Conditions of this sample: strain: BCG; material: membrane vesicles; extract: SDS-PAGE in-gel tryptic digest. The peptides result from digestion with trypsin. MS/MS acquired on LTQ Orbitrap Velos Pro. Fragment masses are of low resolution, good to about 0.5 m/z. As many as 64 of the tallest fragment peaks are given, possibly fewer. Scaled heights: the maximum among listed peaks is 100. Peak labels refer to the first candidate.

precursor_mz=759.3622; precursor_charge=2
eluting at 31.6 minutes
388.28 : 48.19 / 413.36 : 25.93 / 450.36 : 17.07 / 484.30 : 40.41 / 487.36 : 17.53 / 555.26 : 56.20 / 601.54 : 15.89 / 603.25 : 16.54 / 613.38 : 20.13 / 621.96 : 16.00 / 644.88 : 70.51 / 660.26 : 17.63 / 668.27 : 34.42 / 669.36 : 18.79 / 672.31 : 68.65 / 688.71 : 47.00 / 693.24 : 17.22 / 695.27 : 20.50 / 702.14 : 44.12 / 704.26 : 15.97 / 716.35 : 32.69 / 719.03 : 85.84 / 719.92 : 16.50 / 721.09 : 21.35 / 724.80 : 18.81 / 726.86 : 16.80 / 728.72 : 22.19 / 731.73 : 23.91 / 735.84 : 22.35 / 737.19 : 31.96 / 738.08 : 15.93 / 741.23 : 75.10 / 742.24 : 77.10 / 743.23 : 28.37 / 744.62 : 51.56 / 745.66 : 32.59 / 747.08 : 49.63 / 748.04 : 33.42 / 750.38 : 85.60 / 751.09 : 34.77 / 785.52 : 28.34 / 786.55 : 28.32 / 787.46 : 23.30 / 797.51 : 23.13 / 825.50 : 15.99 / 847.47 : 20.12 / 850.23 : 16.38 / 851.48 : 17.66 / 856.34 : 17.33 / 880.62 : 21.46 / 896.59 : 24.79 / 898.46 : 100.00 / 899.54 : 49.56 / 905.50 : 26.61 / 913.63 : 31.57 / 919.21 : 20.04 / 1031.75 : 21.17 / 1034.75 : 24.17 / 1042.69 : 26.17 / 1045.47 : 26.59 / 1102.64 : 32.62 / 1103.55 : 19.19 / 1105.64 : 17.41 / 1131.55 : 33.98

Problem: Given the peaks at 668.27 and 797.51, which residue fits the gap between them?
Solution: Delta = 129.24; match: glutamate (E) (residue mass 129.04).

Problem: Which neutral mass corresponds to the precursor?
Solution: Applying (m/z − 1.00728) × 2 yields 1516.710 Da.

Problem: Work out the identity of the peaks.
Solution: 388.28 -> a_3+, 413.36 -> y_3+, 484.30 -> y_4+, 555.26 -> y_5+, 603.25 -> b_5-NH3+, 621.96 -> b_11++, 644.88 -> y_11++, 668.27 -> y_6+, 669.36 -> y_6+ iso1, 672.31 -> b_12++, 704.26 -> b_6-NH3+, 750.38 -> prec-H2O++, 797.51 -> y_7+, 850.23 -> b_7+, 898.46 -> y_8+, 899.54 -> y_8+ iso1, 1045.47 -> y_9+, 1102.64 -> y_10+, 1103.55 -> y_10+ iso1

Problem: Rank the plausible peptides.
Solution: DNWGFTELAAHTR
Match confidence: 0.99
Also possible: -

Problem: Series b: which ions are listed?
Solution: b7, b11 and b12.

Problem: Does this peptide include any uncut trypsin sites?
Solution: There are none.

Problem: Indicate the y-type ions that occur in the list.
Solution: y3, y4, y5, y6, y7, y8, y9, y10 and y11.